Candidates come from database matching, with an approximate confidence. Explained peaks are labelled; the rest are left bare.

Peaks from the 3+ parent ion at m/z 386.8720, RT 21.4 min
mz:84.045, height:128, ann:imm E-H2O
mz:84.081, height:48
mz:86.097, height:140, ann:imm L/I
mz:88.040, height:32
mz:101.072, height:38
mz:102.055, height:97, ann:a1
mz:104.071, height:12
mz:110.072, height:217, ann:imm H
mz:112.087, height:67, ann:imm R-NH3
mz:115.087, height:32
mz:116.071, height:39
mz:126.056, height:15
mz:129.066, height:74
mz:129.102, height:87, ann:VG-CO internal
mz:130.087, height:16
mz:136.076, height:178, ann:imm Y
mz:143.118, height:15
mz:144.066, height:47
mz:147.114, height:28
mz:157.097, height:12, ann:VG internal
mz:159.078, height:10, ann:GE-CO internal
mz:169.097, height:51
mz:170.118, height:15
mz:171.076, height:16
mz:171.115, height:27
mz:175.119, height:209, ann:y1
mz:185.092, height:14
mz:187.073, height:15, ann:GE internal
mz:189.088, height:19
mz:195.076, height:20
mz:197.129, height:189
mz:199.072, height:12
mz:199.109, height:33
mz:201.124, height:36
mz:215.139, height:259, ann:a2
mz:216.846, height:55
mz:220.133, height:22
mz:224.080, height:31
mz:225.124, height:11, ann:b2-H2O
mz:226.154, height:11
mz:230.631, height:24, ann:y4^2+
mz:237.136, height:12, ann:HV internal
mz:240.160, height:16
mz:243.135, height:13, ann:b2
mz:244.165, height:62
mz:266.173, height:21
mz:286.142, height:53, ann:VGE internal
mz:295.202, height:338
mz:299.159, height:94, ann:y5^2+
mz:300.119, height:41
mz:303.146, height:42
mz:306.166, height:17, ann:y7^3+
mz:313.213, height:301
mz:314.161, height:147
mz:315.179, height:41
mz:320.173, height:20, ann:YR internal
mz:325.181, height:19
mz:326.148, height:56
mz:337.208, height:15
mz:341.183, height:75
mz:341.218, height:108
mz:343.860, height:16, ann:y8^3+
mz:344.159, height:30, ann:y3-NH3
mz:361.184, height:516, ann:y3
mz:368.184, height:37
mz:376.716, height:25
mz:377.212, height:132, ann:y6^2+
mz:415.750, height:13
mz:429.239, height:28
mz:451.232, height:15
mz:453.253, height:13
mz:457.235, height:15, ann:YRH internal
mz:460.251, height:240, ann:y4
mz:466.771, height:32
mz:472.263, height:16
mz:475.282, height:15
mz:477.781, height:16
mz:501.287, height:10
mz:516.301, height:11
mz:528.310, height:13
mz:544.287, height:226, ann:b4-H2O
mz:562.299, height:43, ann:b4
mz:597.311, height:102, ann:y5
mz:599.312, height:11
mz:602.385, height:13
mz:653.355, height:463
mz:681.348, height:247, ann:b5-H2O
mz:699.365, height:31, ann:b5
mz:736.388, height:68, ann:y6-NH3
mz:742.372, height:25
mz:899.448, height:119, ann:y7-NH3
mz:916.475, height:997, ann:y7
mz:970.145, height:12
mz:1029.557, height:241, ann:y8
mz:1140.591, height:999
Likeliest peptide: EIYRHVGER (0.99)
Molecular formula: C50H79N17O15 | Bond coverage: 7 of 8 | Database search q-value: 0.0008 | Source protein: CLIP-associating protein 1 (CLASP1, Q7Z460) | Position in protein: 193-201 | Protein's organism: Homo sapiens | Neutral mass: 1157.594 Da | Stretches of unproven order: G7-E8

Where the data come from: The biological source of the sample is Homo sapiens. Recorded for this sample: extract: MHC class I immunoprecipitated peptides. There was no protease digestion in this experiment. Spectrometer: orbitrap.